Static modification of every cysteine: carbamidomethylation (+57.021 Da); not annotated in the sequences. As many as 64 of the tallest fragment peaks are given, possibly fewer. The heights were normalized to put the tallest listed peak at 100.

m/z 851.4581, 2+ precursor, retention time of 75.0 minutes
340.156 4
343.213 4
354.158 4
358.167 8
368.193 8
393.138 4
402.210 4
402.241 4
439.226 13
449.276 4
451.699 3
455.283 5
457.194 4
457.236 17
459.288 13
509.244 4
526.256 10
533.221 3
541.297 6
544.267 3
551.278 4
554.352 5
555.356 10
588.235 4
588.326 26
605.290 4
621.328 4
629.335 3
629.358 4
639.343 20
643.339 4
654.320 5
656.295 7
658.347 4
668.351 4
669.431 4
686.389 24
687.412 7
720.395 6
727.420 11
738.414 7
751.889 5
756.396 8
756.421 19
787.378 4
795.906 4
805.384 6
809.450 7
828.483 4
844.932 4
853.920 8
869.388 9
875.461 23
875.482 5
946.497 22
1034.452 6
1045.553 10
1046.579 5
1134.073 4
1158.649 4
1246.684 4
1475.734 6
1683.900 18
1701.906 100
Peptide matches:
  AQGTVSLVAGMVEAIQK	very strong
PTMs: none
Molecular formula: C73H128N20O24S
Monoisotopic mass: 1700.9131 Da
Bond coverage: 9 of 16
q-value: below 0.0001
Precursor neutral mass: 1700.902 Da
Stretches of unproven order: A1-T4, G10-M11, A14-K17
Fragment annotation:
340.156 4 b4-H2O
343.213 4 ?
354.158 4 ?
358.167 8 b4
368.193 8 ?
393.138 4 ?
402.210 4 ?
402.241 4 ?
439.226 13 b5-H2O
449.276 4 ?
451.699 3 ?
455.283 5 ?
457.194 4 ?
457.236 17 b5
459.288 13 y4
509.244 4 ?
526.256 10 b6-H2O
533.221 3 ?
541.297 6 ?
544.267 3 b6
551.278 4 ?
554.352 5 ?
555.356 10 ?
588.235 4 ?
588.326 26 y5
605.290 4 ?
621.328 4 ?
629.335 3 ?
629.358 4 ?
639.343 20 b7-H2O
643.339 4 ?
654.320 5 ?
656.295 7 ?
658.347 4 ?
668.351 4 ?
669.431 4 ?
686.389 24 ?
687.412 7 y6
720.395 6 ?
727.420 11 ?
738.414 7 b8-H2O
751.889 5 ?
756.396 8 ?
756.421 19 b8
787.378 4 ?
795.906 4 ?
805.384 6 ?
809.450 7 b9-H2O
828.483 4 ?
844.932 4 ?
853.920 8 ?
869.388 9 ?
875.461 23 y8
875.482 5 ?
946.497 22 y9
1034.452 6 ?
1045.553 10 y10
1046.579 5 ?
1134.073 4 ?
1158.649 4 y11
1246.684 4 ?
1475.734 6 ?
1683.900 18 ?
1701.906 100 precursor

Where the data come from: Enzymatic digestion was performed using trypsin.